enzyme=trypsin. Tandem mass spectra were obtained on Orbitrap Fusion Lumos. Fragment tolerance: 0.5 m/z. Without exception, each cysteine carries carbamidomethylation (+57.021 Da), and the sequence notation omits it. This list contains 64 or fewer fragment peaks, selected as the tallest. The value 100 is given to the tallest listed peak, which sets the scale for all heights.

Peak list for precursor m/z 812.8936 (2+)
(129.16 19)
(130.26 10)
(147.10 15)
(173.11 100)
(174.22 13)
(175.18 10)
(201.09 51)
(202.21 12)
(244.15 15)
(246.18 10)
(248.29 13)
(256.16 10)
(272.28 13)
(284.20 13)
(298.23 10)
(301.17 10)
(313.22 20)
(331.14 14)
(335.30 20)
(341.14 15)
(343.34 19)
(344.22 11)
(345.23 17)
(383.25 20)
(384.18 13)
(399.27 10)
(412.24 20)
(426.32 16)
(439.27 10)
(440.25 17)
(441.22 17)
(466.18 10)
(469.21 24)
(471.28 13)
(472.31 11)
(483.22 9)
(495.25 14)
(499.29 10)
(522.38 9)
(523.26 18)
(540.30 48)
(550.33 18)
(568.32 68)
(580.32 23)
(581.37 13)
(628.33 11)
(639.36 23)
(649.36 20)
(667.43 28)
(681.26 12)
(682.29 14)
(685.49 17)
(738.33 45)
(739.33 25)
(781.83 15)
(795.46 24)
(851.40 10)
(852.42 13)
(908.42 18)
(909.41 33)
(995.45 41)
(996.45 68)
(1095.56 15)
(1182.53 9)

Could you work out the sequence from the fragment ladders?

The precursor sits at m/z 812.8936 with charge 2+, so the neutral mass is 1623.773 Da.

y ions read from the C-terminal end; the starting point is water plus a proton (19.018):
y1 147.10: +128.08 = K/Q
y2 248.29: +101.19 = T
y3 335.30: +87.01 = S
y4 466.18: +130.88 = M
y5 523.26: +57.08 = G
y6 580.32: +57.06 = G
y7 681.26: +100.94 = T
y8 738.33: +57.07 = G
y9 851.40: +113.07 = L/I
y10 908.42: +57.02 = G
y11 995.45: +87.03 = S
MH+ - last y ion: 629.33 = unidentified residues

b-ion series, N-terminus onward, starting at 1.007 (a proton):
b2 201.09: +200.08 = possibly A + E, or L/I + S, or T + V
b3 272.28: +71.19 = A

Given the precursor mass, the b ion at 272.28 and the y ion at 995.45 break bonds that are 358.06 apart: unidentified residues

These steps get as far as <200.08>A<358.06>SGLGTGGMST(K/Q), leaving the gaps open. Mass does not tell L from I, so L stands for either.

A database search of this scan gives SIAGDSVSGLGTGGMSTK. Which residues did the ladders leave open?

200.08 Da is SI, whose residues add up to 200.116.
358.06 Da is GDSV, whose residues add up to 358.149.
The peptide's calculated mass is 1623.777 Da.

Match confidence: 0.99
Fragment ions: 147.10 = y1 | 248.29 = y2 | 335.30 = y3 | 466.18 = y4 | 523.26 = y5 | 580.32 = y6 | 681.26 = y7 | 738.33 = y8 | 851.40 = y9 | 908.42 = y10 | 995.45 = y11 | 201.09 = b2 | 272.28 = b3 | 129.16 = y1-H2O | 173.11 = a2 | 244.15 = a3 | 301.17 = a4 | 426.32 = y9++ or b5-H2O | 739.33 = y8 iso1